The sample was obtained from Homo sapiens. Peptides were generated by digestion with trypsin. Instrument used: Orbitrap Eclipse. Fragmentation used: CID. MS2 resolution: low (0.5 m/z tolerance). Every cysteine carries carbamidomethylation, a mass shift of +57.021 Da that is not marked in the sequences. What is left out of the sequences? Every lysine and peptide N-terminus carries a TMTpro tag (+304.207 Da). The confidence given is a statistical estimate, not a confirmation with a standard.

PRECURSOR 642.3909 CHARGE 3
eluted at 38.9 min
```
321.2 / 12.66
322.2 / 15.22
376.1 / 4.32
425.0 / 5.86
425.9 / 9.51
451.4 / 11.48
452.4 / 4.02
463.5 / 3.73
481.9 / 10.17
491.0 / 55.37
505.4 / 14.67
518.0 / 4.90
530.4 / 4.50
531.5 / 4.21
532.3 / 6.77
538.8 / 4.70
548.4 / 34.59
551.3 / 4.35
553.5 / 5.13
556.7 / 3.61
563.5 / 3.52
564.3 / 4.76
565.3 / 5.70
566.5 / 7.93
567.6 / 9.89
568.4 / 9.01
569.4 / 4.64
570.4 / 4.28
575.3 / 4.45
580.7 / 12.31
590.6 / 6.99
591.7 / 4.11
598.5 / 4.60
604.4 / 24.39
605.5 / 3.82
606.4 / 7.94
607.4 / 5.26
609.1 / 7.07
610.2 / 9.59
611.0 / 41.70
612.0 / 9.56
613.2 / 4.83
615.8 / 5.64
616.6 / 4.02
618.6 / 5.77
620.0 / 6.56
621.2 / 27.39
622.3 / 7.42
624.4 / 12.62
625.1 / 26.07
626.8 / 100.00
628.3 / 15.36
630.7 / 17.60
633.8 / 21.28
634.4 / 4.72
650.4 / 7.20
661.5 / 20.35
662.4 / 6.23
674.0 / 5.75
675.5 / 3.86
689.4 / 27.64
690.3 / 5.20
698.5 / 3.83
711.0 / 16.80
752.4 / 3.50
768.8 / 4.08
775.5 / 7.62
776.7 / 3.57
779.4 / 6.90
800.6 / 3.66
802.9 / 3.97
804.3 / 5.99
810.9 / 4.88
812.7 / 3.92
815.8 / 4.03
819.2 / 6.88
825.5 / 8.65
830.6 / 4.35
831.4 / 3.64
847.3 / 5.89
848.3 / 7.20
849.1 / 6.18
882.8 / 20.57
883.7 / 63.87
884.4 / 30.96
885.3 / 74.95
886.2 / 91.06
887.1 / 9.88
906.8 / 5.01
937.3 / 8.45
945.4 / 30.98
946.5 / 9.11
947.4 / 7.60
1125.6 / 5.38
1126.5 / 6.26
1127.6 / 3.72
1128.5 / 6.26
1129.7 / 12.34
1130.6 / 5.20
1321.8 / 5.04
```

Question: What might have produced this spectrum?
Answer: AEVPEDKPK, very high

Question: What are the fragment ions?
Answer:
- y1 +K, 451.4
- y2 +P, 548.4
- y3²⁺ +K, 491.0
- y6 +PED, 1321.8
- y6²⁺, 661.5
- y7²⁺ +V, 711.0
- y8²⁺ +E, 775.5
- b2 +AE, 505.4
- b3 +V, 604.4
- b5 +PE, 830.6
- b6 +D, 945.4
- b7²⁺ +K, 689.4
- y1 iso1, 452.4
- b3 iso1, 605.5
- b6 iso1, 946.5

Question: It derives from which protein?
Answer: Heat shock 70 kDa protein 4L (HSPA4L, O95757), residues 793 to 801.

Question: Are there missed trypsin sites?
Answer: Missed cleavages: none.

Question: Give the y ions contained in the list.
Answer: y1, y2, y3, y6, y7 and y8.

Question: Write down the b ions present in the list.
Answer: b2, b3, b5, b6 and b7.